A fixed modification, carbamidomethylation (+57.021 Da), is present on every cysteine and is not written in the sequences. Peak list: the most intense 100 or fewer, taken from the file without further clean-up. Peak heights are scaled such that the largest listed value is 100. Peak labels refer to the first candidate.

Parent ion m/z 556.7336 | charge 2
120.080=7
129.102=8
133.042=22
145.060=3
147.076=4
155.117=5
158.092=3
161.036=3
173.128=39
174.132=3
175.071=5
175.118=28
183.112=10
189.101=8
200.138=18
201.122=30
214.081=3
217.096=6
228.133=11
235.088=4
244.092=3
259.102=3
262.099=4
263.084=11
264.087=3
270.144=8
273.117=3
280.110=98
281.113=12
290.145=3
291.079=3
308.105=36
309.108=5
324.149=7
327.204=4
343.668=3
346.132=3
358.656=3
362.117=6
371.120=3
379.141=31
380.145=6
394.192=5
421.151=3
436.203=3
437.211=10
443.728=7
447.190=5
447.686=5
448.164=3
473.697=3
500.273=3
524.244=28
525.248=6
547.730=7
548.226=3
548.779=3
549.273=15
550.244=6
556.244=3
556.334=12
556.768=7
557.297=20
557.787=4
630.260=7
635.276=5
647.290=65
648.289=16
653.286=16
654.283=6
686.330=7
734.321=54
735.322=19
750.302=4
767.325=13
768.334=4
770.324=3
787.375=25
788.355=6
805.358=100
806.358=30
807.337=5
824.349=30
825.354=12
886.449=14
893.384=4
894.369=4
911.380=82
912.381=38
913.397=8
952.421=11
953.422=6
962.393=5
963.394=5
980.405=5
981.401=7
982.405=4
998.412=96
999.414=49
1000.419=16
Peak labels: 175.118 y1 | 647.290 y5 | 324.149 y5^2+ | 734.321 y6 | 805.358 y7 | 952.421 y8 | 308.105 b2 | 379.141 b3 | 158.092 y1-NH3 | 630.260 y5-NH3 | 358.656 y6-H2O^2+ | 448.164 b4-H2O | 133.042 a1 | 280.110 a2 | 547.730 p-H2O^2+ | 120.080 immonium F | 281.113 a2 iso1 | 309.108 b2 iso1 | 380.145 b3 iso1 | 548.226 p-H2O^2+ iso1 | 648.289 y5 iso1 | 735.322 y6 iso1 | 806.358 y7 iso1 | 953.422 y8 iso1
Best hit: CFASPNTCR
Confidence: 99%
Error: -1.1 ppm | Share of listed intensity explained: 41% | Cleavages seen: 5 of 8 | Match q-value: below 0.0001 | Residues the ladder does not order: P5-C8

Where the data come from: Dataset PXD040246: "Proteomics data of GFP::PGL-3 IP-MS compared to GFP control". The origin of the sample is Caenorhabditis elegans. Conditions of this sample: material: embryos; treatment: heat stress (26 °C); extract: GFP-Trap immunoprecipitation. Digest: trypsin. Peptides were fragmented with HCD and the spectra were recorded on Orbitrap Exploris 480.